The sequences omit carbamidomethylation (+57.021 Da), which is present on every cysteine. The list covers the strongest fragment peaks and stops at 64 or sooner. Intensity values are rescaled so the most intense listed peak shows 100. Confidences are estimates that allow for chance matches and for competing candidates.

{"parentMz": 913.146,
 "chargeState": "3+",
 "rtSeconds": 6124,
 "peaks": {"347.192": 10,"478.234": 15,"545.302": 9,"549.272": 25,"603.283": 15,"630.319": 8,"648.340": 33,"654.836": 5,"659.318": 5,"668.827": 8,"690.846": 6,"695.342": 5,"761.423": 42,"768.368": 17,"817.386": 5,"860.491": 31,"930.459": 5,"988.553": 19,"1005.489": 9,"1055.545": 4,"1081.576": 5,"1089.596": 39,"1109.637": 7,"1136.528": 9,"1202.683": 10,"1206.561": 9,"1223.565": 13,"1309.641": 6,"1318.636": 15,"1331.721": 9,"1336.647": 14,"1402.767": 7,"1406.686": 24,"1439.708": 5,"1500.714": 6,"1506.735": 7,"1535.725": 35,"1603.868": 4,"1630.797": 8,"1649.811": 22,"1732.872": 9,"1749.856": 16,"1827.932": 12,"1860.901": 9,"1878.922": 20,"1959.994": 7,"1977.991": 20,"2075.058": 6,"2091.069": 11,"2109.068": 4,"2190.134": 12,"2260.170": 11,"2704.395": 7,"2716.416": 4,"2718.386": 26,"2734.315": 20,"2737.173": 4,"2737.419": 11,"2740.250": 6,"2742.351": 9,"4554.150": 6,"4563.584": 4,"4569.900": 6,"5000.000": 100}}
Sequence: LFDKESNGLMSLAELTQVLVAMAEK
Chance of being right: 0.90
PTMs: none | Elemental formula: C120H201N29O39S2 | Calculated mass: 2736.4078 Da | Cleavages seen: 11 of 24 | Neutral mass: 2736.416 Da
Peak identities: y3 = 347.192, y4 = 478.234, y10++ = 545.302, y5 = 549.272, b11-NH3++ = 603.283, y6-H2O = 630.319, y6 = 648.340, b12-H2O++ = 659.318, b13-NH3++ = 695.342, y7 = 761.423, b14++ = 768.368, b7-NH3 = 817.386, y8 = 860.491, b17-H2O++ = 930.459, y9 = 988.553, y10 = 1089.596, y11 = 1202.683, b12-NH3 = 1318.636, y12 = 1331.721, y13 = 1402.767, b13 = 1406.686, b14 = 1535.725, b15-H2O = 1630.797, b16-NH3 = 1732.872, b16 = 1749.856, b17-NH3 = 1860.901, b18-NH3 = 1959.994, b21 = 2260.170, precursor = 2737.419

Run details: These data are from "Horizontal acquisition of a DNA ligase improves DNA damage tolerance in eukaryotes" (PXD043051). The sample was taken from Adineta vaga. Conditions of this sample: material: whole animal soluble protein extract. Enzyme used for proteolysis: trypsin. Analysis was carried out on timsTOF Pro.